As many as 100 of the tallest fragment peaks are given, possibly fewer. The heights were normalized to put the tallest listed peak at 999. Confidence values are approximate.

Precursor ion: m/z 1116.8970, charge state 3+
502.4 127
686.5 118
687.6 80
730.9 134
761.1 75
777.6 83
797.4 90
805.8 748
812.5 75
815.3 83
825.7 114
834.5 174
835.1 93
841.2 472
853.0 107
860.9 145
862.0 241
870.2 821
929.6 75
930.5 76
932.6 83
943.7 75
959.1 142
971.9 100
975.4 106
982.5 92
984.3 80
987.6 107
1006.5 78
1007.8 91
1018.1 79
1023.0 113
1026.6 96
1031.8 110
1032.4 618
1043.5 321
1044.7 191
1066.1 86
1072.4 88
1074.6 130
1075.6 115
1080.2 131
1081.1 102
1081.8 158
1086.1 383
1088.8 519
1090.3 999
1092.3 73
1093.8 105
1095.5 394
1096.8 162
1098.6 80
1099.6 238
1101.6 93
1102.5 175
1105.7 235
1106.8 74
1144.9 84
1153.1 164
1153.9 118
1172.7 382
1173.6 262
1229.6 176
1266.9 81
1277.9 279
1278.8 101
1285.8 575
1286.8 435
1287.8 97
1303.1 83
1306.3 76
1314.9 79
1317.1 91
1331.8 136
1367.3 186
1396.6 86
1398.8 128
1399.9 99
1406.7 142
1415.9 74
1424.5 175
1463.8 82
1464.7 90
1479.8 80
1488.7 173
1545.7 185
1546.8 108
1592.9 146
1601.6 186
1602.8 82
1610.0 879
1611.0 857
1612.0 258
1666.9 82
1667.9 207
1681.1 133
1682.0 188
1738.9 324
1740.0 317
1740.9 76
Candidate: AKYGK[+58.0055]DATNVGDEGGFAPNILENNEALELLK (unlikely); or AK[+58.0055]YGKDATNVGDEGGFAPNILENNEALELLK (unlikely)
The peaks do not settle the modification site.
Measured neutral mass: 3347.669 Da
Assigned peaks for the leading candidate:
502.4	y4
686.5	y6
929.6	y8
1043.5	y9
1172.7	y10
1285.8	y11
1398.8	y12
1610.0	y14
805.8	y14 2+
1681.1	y15
841.2	y15 2+
1093.8	y20 2+
1314.9	y25 2+
1464.7	b14
835.1	b16 2+
870.2	b17 2+
1032.4	b20 2+
1088.8	b21 2+
1424.5	b27 2+
1488.7	b28 2+
1026.6	y9-NH3
1080.2	b21-H2O 2+
1479.8	b28-H2O 2+
1592.9	y14-NH3 or b30-H2O 2+
1173.6	y10 iso1
1286.8	y11 iso1
1399.9	y12 iso1
1611.0	y14 iso1

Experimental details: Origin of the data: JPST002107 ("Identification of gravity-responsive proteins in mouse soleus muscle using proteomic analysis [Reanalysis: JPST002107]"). The analysed material came from Mus musculus. Proteolysis was carried out with trypsin. Instrument: LTQ Orbitrap Elite (fragmentation by CID). The fragment scans are low resolution (about ±0.5 m/z).